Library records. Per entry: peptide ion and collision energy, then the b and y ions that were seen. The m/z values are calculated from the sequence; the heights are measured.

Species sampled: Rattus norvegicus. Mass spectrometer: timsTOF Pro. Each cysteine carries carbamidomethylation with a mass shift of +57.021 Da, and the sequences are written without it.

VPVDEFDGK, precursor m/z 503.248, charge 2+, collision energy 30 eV
204.134=171 <y(2)> | 319.161=430 <y(3)>
411.224=155 <b(4)> | 466.230=359 <y(4)>
540.266=441 <b(5)> | 595.272=304 <y(5)>
710.299=999 <y(6)> | 802.362=160 <b(7)>
809.368=982 <y(7)> | 906.420=364 <y(8)>

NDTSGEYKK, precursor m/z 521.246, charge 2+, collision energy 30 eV
438.271=999 <y(3)> | 567.314=459 <y(4)>
604.221=469 <b(6)> | 624.335=581 <y(5)>
711.367=816 <y(6)> | 812.415=642 <y(7)>
927.442=683 <y(8)>

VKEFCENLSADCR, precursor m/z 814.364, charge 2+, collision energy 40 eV
228.171=354 <b(2)> | 335.150=530 <y(2)>
357.213=420 <b(3)> | 450.177=385 <y(3)>
504.282=225 <b(4)> | 521.214=424 <y(4)>
608.246=999 <y(5)> | 664.312=300 <b(5)>
721.330=491 <y(6)> | 793.355=186 <b(6)>
835.373=270 <y(7)> | 907.398=230 <b(7)>
964.415=195 <y(8)> | 1020.482=150 <b(8)>
1107.514=283 <b(9)> | 1124.446=256 <y(9)>
1178.551=186 <b(10)> | 1271.514=106 <y(10)>
1293.578=93 <b(11)> | 1400.557=283 <y(11)>

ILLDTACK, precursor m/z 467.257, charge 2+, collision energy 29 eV
307.143=514 <y(2)> | 378.181=436 <y(3)>
479.228=506 <y(4)> | 594.255=584 <y(5)>
707.339=999 <y(6)> | 820.423=542 <y(7)>

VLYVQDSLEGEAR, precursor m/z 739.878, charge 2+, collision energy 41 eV
213.160=679 <b(2)> | 246.156=474 <y(2)>
375.199=386 <y(3)> | 376.223=376 <b(3)>
432.220=803 <y(4)> | 475.292=360 <b(4)>
561.263=592 <y(5)> | 603.350=252 <b(5)>
674.347=237 <y(6)> | 718.377=237 <b(6)>
761.379=649 <y(7)> | 805.409=263 <b(7)>
876.406=798 <y(8)> | 1004.464=999 <y(9)>
1103.533=510 <y(10)> | 1104.557=113 <b(10)>
1266.596=242 <y(11)> | 1304.637=278 <b(12)>

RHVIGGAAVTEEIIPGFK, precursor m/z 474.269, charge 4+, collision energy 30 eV
381.722=999 <b(8)++> | 393.236=316 <b(3)>
448.255=758 <y(4)> | 506.320=358 <b(4)>
561.340=450 <y(5)> | 563.341=516 <b(5)>
620.363=741 <b(6)> | 674.424=591 <y(6)>
691.400=599 <b(7)> | 762.437=450 <b(8)>
803.466=500 <y(7)> | 861.505=441 <b(9)>
932.509=491 <y(8)> | 1033.556=400 <y(9)>

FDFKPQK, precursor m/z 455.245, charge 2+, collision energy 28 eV
263.103=999 <b(2)> | 372.224=819 <y(3)>
500.319=691 <y(4)> | 647.388=797 <y(5)>
762.414=521 <y(6)> | 763.377=903 <b(6)>

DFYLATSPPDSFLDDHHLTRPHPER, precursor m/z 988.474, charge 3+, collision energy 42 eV
426.166=605 <b(3)> | 539.250=999 <b(4)>
610.287=310 <b(5)> | 711.335=613 <b(6)>
1083.527=545 <y(18)++> | 1127.043=454 <y(19)++>
1177.567=318 <y(20)++> | 1213.086=568 <y(21)++>
1213.574=848 <b(21)++>

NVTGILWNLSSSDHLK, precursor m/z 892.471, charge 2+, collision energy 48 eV
372.188=816 <b(4)> | 397.256=989 <y(3)>
485.272=418 <b(5)> | 598.356=999 <b(6)>
686.347=550 <y(6)> | 773.379=846 <y(7)>
784.435=387 <b(7)> | 886.463=826 <y(8)>
1000.506=612 <y(9)> | 1011.562=540 <b(9)>
1186.585=265 <y(10)> | 1299.669=500 <y(11)>

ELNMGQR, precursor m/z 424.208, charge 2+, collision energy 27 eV
243.134=48 <b(2)> | 303.178=113 <y(2)>
357.177=105 <b(3)> | 360.199=699 <y(3)>
488.217=24 <b(4)> | 491.239=999 <y(4)>
605.282=358 <y(5)> | 718.366=104 <y(6)>

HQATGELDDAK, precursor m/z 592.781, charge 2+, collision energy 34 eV
218.150=421 <y(2)> | 266.125=194 <b(2)>
333.177=170 <y(3)> | 337.162=222 <b(3)>
438.210=218 <b(4)> | 448.204=372 <y(4)>
495.231=214 <b(5)> | 561.288=404 <y(5)>
624.274=263 <b(6)> | 690.330=400 <y(6)>
737.358=243 <b(7)> | 747.352=425 <y(7)>
848.400=352 <y(8)> | 852.385=344 <b(8)>
919.437=999 <y(9)> | 967.412=449 <b(9)>
1038.449=162 <b(10)> | 1047.495=542 <y(10)>

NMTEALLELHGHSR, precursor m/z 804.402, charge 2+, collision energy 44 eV
246.091=448 <b(2)> | 262.151=999 <y(2)>
399.210=503 <y(3)> | 456.231=639 <y(4)>
476.181=576 <b(4)> | 547.218=408 <b(5)>
593.290=639 <y(5)> | 660.302=208 <b(6)>
706.374=791 <y(6)> | 773.386=616 <b(7)>
835.417=336 <y(7)> | 902.429=384 <b(8)>
948.501=368 <y(8)> | 1061.585=591 <y(9)>
1132.622=424 <y(10)> | 1209.593=232 <b(11)>
1261.665=631 <y(11)> | 1362.712=488 <y(12)>